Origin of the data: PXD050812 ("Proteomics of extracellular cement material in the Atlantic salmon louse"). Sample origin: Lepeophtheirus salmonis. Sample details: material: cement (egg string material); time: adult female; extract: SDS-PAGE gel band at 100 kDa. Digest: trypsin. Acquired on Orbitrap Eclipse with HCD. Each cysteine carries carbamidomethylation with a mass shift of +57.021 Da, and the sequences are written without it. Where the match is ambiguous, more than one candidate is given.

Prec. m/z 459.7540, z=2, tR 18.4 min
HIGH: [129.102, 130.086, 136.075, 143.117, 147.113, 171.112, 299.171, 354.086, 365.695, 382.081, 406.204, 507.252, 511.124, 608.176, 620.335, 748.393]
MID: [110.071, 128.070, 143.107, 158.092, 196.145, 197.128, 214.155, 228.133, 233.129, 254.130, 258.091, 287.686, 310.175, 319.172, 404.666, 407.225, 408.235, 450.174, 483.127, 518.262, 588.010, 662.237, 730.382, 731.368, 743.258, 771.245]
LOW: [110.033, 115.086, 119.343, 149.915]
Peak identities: y_5+ 507.252 | y_7+ 748.393 | y_6+ 620.335 | a_2+ 143.117 | y_7-H2O++ 365.695 | b_3+ 299.171 | y_4+ 406.204 | b_2+ 171.112 | y_7-NH3+ 731.368 | y_3+ 319.172 | y_7-H2O+ 730.382 | y_5++ 254.130 | y_1-NH3+ 158.092 | int(VQ) 228.133
Peptide matches:
* AVQITSGSR: 99%
Modified residues: none | Chemical formula: C37H67N13O14 | Theoretical neutral mass: 917.4930 Da | Share of listed intensity explained: 50% | Bonds covered: 5 of 8 | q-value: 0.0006 | Order taken from the database: A1-V2, G7-R9